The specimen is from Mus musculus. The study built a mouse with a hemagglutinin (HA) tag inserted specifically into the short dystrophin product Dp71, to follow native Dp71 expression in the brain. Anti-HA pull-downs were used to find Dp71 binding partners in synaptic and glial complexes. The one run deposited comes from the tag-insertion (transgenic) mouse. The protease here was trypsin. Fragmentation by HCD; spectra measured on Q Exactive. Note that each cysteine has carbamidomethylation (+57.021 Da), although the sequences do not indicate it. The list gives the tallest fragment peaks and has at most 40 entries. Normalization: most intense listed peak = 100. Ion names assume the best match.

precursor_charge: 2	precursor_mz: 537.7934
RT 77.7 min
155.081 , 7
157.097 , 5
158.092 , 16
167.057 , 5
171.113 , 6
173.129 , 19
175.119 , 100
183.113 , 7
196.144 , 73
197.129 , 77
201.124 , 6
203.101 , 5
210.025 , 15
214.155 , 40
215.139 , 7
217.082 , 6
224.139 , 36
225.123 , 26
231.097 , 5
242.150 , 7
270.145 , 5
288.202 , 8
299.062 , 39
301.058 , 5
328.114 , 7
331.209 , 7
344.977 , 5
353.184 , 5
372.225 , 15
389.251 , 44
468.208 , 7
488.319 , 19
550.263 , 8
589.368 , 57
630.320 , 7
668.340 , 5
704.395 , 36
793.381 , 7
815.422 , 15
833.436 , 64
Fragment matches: y1 = 175.119 | y2 = 288.202 | y3 = 389.251 | y4 = 488.319 | y5 = 589.368 | y6 = 704.395 | y7 = 833.436 | b2 = 242.150 | y1-NH3 = 158.092 | y3-NH3 = 372.225 | y7-H2O = 815.422 | b2-H2O = 224.139 | b2-NH3 = 225.123 | b3-H2O = 353.184 | b4-H2O = 468.208 | a2 = 214.155 | internal TV-CO = 173.129 | internal TV-H2O = 183.113 | internal TL-H2O = 197.129 | internal TV = 201.124 | internal TL = 215.139 | internal DT = 217.082
Assignment: QLEDTVTLR
Certainty: 0.99
PTMs: none; Theoretical neutral mass: 1073.5717 Da; Share of listed intensity explained: 74%; Bonds covered: 7 of 8; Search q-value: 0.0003; Protein's organism: Mus musculus; Stretches of unproven order: Q1-L2